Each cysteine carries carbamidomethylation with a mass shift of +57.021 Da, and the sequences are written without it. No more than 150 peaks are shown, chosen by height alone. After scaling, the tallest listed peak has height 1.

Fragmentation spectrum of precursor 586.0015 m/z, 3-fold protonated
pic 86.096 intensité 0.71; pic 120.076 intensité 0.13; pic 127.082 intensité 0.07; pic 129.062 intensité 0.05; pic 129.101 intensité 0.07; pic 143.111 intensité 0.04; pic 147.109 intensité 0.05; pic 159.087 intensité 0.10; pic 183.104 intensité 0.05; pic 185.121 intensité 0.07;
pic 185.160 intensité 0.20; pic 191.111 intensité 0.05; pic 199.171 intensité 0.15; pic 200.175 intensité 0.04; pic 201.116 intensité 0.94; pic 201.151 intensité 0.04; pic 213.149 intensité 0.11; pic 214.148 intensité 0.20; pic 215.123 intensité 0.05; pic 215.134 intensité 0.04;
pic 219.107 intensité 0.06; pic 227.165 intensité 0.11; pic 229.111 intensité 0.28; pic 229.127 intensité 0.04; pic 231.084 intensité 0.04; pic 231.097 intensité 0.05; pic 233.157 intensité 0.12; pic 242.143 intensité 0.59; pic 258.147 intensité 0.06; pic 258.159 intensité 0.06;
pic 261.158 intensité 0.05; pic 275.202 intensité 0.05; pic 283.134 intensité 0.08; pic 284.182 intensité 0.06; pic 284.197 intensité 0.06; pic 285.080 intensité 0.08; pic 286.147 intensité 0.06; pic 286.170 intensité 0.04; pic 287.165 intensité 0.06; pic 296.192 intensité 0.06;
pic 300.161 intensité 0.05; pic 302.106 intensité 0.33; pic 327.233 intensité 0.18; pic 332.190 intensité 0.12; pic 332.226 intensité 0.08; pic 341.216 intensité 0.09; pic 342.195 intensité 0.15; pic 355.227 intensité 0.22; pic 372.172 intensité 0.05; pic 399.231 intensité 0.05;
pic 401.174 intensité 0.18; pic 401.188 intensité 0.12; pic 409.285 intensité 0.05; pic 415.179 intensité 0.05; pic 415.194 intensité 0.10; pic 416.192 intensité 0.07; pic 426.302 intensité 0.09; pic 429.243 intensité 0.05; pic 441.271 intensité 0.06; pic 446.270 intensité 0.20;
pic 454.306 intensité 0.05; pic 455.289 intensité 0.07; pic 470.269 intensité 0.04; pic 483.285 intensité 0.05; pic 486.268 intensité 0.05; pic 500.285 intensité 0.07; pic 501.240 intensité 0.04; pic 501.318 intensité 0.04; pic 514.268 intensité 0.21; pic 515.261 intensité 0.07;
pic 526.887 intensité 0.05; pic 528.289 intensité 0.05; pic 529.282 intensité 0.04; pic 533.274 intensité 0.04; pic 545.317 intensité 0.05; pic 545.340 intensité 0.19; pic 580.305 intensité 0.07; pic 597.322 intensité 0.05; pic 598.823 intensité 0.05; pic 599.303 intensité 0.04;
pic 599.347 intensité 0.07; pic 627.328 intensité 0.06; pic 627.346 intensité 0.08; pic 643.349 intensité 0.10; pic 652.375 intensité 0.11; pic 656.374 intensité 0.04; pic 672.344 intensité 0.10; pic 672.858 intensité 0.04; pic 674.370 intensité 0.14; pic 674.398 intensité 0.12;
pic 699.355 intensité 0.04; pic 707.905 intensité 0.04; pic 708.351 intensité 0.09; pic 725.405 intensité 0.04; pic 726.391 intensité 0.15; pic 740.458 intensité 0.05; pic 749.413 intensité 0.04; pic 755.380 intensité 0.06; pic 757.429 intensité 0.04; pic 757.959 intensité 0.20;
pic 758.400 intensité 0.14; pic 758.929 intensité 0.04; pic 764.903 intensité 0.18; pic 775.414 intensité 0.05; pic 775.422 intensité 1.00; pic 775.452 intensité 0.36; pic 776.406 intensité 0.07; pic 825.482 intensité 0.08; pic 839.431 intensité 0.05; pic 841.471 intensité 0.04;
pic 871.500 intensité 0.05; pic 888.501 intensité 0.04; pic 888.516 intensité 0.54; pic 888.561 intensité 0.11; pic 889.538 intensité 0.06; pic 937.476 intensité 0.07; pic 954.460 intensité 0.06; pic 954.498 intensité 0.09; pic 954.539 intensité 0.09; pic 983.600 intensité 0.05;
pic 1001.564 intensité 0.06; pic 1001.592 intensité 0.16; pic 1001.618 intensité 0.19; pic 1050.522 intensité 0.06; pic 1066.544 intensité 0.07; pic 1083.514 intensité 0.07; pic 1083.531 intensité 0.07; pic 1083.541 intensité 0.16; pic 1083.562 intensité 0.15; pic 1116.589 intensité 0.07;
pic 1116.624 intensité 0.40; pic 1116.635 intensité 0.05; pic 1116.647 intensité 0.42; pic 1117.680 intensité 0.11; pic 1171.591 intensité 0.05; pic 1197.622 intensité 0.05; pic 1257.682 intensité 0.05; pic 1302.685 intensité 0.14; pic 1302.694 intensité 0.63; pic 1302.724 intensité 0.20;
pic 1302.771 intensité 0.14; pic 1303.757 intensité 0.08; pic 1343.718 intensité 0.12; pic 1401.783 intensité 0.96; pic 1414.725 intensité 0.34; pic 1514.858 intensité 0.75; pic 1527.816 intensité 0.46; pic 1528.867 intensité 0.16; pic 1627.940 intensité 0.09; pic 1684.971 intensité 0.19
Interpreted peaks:
332.226	y3
446.270	y4
545.340	y5
674.370	y6
775.422	y7
888.516	y8
1001.592	y9
1116.624	y10
1302.694	y11
1401.783	y12
1514.858	y13
1627.940	y14
1684.971	y15
355.227	b4
454.306	b5
129.101	y1-H2O
429.243	y4-NH3
215.123	y4-NH3 2+
656.374	y6-H2O
757.429	y7-H2O
758.400	y7-NH3
871.500	y8-NH3
983.600	y9-H2O
643.349	y11-NH3 2+
749.413	y13-NH3 2+
284.197	int GIL
415.194	int WDL
514.268	int LVWD
86.096	immonium L/I
What it could be:
1. AGILVWDLITEVNGKK (very strong)
Monoisotopic mass: 1754.9931 Da
Error: -5.9 ppm
Backbone bonds with an ion: 13 of 15
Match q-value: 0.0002
Measured neutral mass: 1754.983 Da
Residues the ladder does not order: G14-K16

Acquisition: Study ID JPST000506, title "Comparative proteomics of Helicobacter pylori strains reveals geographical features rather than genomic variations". Sample conditions: organism: Helicobacter pylori. The digesting enzyme was trypsin.